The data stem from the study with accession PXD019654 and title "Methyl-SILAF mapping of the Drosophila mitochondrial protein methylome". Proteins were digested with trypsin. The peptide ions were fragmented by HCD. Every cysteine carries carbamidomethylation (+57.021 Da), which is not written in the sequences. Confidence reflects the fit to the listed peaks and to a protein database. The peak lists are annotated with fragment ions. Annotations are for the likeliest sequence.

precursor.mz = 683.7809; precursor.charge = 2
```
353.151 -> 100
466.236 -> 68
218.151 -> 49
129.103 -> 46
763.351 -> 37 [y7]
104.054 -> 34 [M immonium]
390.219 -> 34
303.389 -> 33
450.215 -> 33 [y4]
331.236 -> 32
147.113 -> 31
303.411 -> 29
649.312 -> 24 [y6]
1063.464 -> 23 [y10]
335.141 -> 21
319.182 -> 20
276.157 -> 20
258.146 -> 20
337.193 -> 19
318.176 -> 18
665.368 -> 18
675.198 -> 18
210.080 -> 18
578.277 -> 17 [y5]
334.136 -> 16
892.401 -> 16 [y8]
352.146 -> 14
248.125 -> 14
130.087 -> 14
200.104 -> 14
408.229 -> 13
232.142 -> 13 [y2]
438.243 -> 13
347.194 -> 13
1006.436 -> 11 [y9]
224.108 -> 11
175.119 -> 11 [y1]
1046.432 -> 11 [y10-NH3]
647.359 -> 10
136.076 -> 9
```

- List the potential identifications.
  GDMGNENAQSMGR (confidence 0.99)

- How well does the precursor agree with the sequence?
  Error +5.2 ppm vs. calculated m/z 683.7774.

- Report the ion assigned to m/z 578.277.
  The peak at m/z 578.277 belongs to y5, i.e. the last 5 residues (QSMGR), charge 1+.

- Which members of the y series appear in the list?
  y1, y2, y4, y5, y6, y7, y8, y9 and y10.